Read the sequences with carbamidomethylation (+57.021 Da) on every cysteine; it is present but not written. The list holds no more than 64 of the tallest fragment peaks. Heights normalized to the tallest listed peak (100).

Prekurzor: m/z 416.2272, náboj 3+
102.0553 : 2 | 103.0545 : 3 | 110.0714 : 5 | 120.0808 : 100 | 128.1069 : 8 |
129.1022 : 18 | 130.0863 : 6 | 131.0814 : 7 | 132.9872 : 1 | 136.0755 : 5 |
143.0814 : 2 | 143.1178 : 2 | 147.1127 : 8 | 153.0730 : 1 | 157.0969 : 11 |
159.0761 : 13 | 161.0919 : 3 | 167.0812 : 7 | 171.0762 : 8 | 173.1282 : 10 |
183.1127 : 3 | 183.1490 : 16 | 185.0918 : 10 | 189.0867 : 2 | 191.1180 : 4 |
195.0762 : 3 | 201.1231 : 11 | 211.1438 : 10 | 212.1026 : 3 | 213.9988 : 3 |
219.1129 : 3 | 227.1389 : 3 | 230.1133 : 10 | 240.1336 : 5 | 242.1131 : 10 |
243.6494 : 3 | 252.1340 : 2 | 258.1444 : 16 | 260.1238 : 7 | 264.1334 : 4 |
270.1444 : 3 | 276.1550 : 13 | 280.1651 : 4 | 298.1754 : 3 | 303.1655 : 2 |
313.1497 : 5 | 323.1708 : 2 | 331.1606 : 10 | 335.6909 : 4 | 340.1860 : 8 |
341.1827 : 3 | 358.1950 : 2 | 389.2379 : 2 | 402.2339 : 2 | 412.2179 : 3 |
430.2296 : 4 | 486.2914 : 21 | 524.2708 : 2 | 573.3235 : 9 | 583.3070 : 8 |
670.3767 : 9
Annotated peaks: 102.0553 is imm. E | 120.0808 is imm. F | 129.1022 is y1-H2O | 130.0863 is y1-NH3 | 131.0814 is internal SA-CO | 143.0814 is internal AA | 147.1127 is y1 | 157.0969 is internal PS-CO | 159.0761 is internal SA | 161.0919 is internal TS-CO | 167.0812 is internal PS-H2O | 171.0762 is internal TS-H2O | 173.1282 is a2 | 183.1127 is b2-H2O | 183.1490 is internal PI-CO | 185.0918 is internal PS | 189.0867 is internal TS | 191.1180 is internal AF-CO | 201.1231 is b2 | 211.1438 is internal PI | 212.1026 is internal SAA-H2O | 219.1129 is internal AF | 230.1133 is internal SAA | 242.1131 is internal TSA-H2O | 243.6494 is y4++ | 258.1444 is y2-H2O | 260.1238 is internal TSA | 270.1444 is b3-H2O | 276.1550 is y2 | 280.1651 is internal SPI-H2O | 298.1754 is internal SPI | 331.1606 is internal TSAA | 335.6909 is y6++ | 340.1860 is internal PIE | 341.1827 is b4-H2O | 389.2379 is y3 | 402.2339 is a5 | 412.2179 is b5-H2O | 430.2296 is b5 | 486.2914 is y4 | 524.2708 is internal PSPIE | 573.3235 is y5 | 670.3767 is y6
Rank 1: VTSAAFPSPIEK
Match probability: 0.99
Alternative assignments: none found
Monoisotopic mass: 1245.6605 Da | Error: -0.6 ppm | Backbone bonds with an ion: 8 of 11 | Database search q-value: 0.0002 | Neutral mass: 1245.660 Da | Stretches of unproven order: V1-T2, S3-A5

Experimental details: Biological source: Rattus norvegicus. The study defines the protein composition of scent marks deposited by female rats and compares it with voided urine and clitoral gland extracts to identify the tissue origin of scent proteins. Samples come from Brown Norway and Wistar Han laboratory females and from wild-caught females, and were analysed by label-free quantitative proteomics. The sample: method: nanoLC-MS/MS, data-dependent acquisition, label-free. Proteins were subjected to digestion with trypsin.